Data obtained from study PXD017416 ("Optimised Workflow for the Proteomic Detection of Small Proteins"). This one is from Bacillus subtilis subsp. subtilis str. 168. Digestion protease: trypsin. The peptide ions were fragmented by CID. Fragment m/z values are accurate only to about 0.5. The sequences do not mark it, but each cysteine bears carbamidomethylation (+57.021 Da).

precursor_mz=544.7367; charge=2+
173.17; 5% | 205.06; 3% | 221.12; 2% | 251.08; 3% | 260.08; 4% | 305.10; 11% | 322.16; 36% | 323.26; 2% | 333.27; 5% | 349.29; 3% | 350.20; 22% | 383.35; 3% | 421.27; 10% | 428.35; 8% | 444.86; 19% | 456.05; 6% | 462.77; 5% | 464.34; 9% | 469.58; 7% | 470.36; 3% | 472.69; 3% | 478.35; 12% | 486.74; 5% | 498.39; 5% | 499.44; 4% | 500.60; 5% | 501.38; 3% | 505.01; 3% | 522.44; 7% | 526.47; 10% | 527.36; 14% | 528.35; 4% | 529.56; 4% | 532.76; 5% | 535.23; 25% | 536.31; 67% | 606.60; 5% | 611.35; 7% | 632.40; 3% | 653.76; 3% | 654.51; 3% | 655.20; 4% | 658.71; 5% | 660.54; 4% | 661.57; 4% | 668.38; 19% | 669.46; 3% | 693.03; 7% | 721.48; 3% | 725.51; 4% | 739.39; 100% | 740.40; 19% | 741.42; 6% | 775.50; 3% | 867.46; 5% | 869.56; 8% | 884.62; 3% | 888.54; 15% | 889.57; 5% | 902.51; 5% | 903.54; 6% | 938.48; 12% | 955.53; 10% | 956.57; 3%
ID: WYAGKDYAD
Confidence in the match: very high, 99%
Could also be: none
Molecular formula: C51H65N11O16
Precursor error: -2.0 ppm
Explained intensity: 43%
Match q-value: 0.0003
Protein match: Small ribosomal subunit protein uS3 (rpsC, P21465)
Location: 22-30
Observed mass: 1087.459 Da
Residues the ladder does not order: K5-Y7
Peak annotations:
y2 +AD	205.06
y5 +KDY	611.35
y6 +G	668.38
y7 +A	739.39
y8 +Y	902.51
b2 +WY	350.20
b3 +A	421.27
b4 +G	478.35
b8	955.53
b7-NH3	867.46
b8-NH3	938.48
a2	322.16
y6+i	669.46
y7+i	740.40
b8+i	956.57